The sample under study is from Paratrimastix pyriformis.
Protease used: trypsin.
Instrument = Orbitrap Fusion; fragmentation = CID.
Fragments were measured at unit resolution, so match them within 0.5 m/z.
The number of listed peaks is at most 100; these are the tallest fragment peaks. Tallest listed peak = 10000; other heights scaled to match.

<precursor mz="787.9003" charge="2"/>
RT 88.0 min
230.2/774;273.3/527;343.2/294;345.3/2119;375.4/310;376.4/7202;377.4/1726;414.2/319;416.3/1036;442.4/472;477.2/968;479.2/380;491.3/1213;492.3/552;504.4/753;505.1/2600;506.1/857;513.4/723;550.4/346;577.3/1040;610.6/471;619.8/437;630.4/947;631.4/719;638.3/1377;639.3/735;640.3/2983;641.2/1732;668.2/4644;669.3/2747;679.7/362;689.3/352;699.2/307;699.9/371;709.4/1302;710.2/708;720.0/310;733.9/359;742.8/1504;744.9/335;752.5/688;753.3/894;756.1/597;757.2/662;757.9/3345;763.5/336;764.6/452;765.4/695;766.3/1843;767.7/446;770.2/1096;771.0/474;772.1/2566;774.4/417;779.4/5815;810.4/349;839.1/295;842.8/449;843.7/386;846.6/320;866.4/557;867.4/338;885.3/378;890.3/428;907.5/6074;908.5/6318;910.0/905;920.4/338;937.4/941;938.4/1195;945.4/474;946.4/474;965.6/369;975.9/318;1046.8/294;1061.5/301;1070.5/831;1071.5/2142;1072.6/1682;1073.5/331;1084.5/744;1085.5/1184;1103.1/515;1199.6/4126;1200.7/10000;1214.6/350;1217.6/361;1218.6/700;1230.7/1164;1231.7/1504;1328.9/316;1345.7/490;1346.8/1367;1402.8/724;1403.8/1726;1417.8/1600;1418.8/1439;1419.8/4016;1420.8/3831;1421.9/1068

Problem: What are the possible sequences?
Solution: [TMT6plex]-DC[Carbamidomethyl]YPTAFDK[TMT6plex]
Probability correct: 99%

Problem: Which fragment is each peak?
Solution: {"y1": 376.4, "y6": 907.5, "precursor-H2O++": 779.4, "b3": 668.2, "b8": 1199.6, "a3": 640.3, "b2": 505.1, "b1": 345.3, "y1 isotope": 377.4, "y3": 638.3, "y4": 709.4, "y2": 491.3, "y8": 1230.7, "a2": 477.2, "b6": 937.4, "b2 isotope": 506.1, "y7": 1070.5, "b7": 1084.5, "y3 isotope": 639.3, "y4 isotope": 710.2, "b4": 765.4, "b5": 866.4, "y5": 810.4, "b5 isotope": 867.4}

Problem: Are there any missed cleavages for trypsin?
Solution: Zero.

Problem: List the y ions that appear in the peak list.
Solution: y1, y2, y3, y4, y5, y6, y7 and y8.

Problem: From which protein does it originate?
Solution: Uncharacterized protein (PAPYR_7754, A0ABQ8UJF6), residues 190 to 198.

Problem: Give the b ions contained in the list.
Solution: b1, b2, b3, b4, b5, b6, b7 and b8.